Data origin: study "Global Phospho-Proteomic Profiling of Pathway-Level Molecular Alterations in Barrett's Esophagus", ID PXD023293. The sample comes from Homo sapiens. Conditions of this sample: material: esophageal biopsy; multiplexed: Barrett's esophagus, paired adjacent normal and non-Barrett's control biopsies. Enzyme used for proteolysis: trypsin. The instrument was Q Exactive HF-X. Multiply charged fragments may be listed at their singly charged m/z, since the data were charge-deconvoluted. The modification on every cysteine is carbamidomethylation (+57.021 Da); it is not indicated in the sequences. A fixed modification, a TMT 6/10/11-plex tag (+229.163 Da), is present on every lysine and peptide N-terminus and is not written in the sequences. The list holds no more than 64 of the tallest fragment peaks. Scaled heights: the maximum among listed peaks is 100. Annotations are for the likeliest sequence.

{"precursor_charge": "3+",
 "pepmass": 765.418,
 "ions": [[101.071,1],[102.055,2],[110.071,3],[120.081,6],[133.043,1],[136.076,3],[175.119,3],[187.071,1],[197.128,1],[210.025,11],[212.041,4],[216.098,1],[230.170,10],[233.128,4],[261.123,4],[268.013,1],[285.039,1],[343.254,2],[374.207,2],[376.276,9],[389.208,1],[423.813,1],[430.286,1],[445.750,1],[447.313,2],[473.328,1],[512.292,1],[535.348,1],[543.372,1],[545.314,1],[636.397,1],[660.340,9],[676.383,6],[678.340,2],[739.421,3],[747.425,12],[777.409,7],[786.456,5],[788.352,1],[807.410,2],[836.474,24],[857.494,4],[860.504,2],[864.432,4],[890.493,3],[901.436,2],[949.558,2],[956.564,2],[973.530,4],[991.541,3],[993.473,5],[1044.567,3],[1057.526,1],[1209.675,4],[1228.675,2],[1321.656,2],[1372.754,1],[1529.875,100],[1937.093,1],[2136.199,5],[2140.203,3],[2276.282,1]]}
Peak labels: 376.28 = y1, 676.38 = y4, 747.43 = y5, 860.50 = y6, 678.34 = b6, 777.41 = b7, 890.49 = b8, 991.54 = b9, 1321.66 = b13, 956.56 = y7-17, 973.53 = b9-18, 1044.57 = b10-18, 102.06 = imm(E), 136.08 = imm(Y), 230.17 = intact tag
Proposed peptides:
* GGGYGGVLTASDGLLAGNEK (prob. 90%)
Mods: only the fixed ones
Chemical formula: C94[13C]8H166N24[15N]2O33
Calculated mass: 2293.2320 Da
Share of listed intensity explained: 22%
Cleavages seen: 9 of 19
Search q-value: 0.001
Source protein: Keratin, type I cytoskeletal 19 (KRT19, P08727)
Location: 62-81
Organism: Homo sapiens
Observed mass: 2293.232 Da
Peptide ends: one end was not made by the enzyme
Residues the ladder does not order: G1-G6, A10-G13, G17-E19